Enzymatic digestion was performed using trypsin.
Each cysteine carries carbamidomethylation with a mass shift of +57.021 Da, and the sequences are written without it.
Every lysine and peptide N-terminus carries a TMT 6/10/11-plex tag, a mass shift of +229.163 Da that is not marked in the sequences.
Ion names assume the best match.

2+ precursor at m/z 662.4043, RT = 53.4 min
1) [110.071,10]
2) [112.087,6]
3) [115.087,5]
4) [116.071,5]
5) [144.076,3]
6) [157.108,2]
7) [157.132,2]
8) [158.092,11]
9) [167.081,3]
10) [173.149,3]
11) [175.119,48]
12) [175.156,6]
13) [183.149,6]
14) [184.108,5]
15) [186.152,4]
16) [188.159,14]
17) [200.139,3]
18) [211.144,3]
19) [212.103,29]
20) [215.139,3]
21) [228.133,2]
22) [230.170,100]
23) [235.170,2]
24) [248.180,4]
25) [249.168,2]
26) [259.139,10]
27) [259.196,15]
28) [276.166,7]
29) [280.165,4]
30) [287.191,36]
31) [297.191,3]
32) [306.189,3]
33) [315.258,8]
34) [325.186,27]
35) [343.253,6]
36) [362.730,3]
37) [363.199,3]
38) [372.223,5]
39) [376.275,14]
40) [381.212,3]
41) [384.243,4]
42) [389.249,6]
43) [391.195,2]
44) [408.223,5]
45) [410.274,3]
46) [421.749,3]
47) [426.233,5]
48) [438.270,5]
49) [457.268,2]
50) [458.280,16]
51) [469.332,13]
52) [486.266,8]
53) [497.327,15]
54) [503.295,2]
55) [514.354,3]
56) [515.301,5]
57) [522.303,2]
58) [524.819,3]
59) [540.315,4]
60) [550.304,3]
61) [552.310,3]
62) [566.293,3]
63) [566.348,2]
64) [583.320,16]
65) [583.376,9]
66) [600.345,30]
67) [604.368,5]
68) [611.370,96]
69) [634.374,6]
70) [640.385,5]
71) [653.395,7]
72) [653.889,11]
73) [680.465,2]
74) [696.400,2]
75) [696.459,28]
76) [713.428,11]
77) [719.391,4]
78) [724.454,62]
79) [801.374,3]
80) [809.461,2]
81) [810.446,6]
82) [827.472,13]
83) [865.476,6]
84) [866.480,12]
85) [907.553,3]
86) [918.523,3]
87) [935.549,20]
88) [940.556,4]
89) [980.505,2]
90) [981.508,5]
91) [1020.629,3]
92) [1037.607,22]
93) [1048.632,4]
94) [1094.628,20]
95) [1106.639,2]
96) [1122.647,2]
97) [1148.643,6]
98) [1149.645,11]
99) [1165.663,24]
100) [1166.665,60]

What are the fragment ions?
112.087 R-NH3 immonium, 157.108 y1-H2O, 158.092 y1-NH3, 175.119 y1, 183.149 PL-CO internal, 184.108 PN-CO internal, 200.139 LN-CO internal, 211.144 PL internal, 212.103 PN internal, 215.139 LT internal, 228.133 LN internal, 230.170 intact tag, 259.139 y2-NH3, 259.196 a1, 276.166 y2, 287.191 b1, 325.186 PLN internal, 372.223 y3-NH3, 384.243 b2, 389.249 y3, 426.233 PNLT internal, 438.270 PLNL internal, 469.332 a3, 486.266 y4-NH3, 497.327 b3, 503.295 y4, 583.320 y5-NH3, 583.376 a4, 600.345 y5, 611.370 b4, 653.395 precursor-H2O++, 653.889 precursor-NH3++, 696.400 y6-NH3, 696.459 a5, 713.428 y6, 724.454 b5, 809.461 y7-H2O, 810.446 y7-NH3, 827.472 y7, 907.553 a7, 918.523 b7-NH3, 935.549 b7, 940.556 y8, 1037.607 y9, 1048.632 b8

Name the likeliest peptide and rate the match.
GPLNLPNLTR
P(correct): 90%

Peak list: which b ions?
b1, b2, b3, b4, b5, b7 and b8.

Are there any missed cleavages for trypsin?
No site was missed.

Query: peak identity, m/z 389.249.
The ion y3 accounts for m/z 389.249: the last 3 residues (LTR), charge 1+.